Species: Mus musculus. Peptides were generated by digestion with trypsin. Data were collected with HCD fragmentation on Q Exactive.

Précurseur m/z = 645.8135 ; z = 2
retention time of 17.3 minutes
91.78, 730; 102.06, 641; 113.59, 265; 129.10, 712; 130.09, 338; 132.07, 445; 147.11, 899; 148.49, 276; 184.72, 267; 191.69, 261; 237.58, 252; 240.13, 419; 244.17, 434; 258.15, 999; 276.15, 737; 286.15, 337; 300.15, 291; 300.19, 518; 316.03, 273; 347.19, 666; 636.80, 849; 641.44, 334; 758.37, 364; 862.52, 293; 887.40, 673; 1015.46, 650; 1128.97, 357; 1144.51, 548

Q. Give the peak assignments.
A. 102.06 a1 | 129.10 y1-H2O | 130.09 y1-NH3 | 147.11 y1 | 258.15 y2-H2O | 276.15 y2 | 286.15 b2 | 636.80 p-H2O++ | 758.37 b6 | 887.40 b7 | 1015.46 b8 | 1144.51 b9

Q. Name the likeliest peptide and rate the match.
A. ERTEELEQEK [99%]

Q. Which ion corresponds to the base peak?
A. m/z 258.15 corresponds to y2-H2O, i.e. the last 2 residues (EK), charge 1+ after loss of water.

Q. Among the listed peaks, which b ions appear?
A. b2, b6, b7, b8 and b9.

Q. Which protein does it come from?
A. Retinal guanylyl cyclase 1 (Gucy2e, P52785), residues 840 to 849.

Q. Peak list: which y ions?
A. y1 and y2.